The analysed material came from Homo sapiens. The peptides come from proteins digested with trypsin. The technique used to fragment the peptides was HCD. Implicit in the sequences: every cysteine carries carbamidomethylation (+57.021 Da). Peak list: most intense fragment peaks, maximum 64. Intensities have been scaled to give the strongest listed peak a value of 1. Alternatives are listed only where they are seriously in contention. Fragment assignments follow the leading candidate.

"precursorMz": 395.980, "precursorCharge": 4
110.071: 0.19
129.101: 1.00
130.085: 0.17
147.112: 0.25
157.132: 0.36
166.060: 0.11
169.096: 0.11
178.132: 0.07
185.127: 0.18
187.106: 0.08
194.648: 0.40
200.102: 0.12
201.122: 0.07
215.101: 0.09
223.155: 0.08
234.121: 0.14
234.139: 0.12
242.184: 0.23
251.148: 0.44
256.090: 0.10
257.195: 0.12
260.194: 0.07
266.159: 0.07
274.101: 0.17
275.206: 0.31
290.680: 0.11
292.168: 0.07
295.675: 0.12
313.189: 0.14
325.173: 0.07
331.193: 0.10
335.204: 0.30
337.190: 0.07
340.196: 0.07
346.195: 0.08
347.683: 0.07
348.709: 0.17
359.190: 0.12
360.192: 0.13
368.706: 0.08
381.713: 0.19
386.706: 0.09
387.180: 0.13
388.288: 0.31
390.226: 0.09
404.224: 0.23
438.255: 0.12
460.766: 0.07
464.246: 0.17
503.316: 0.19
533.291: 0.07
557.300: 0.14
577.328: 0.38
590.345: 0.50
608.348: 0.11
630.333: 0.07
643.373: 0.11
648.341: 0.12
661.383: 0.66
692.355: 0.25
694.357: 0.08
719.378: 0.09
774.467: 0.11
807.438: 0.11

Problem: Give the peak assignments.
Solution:
147.112: y1 +K
275.206: y2 +K
388.288: y3 +L
194.648: y3++
503.316: y4 +D
590.345: y5 +S
295.675: y5++
661.383: y6 +A
331.193: y6++
774.467: y7 +L
251.148: b2 +LH
608.348: b6
368.706: b7++ +Q
807.438: b8 +A
404.224: b8++
460.766: b9++ +L
129.101: y1-H2O
130.085: y1-NH3
257.195: y2-H2O
643.373: y6-H2O
719.378: b7-NH3
360.192: b7-NH3++
223.155: a2
157.132: AL-CO internal
185.127: AL internal
200.102: AQ internal
242.184: LK internal
256.090: ASD-H2O internal
266.159: HK internal
274.101: ASD internal
110.071: immonium H

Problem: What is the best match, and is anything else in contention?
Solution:
1. LHKSAAQALASDLKK (0.99)

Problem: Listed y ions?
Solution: y1, y2, y3, y4, y5, y6 and y7.

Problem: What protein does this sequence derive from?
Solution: Testis-expressed protein 13A (TEX13A, Q9BXU3), residues 99 to 113.

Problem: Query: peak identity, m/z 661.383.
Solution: The peak at m/z 661.383 belongs to y6, i.e. the last 6 residues (ASDLKK), charge 1+.

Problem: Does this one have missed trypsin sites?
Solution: n = 2; after K3 and K14.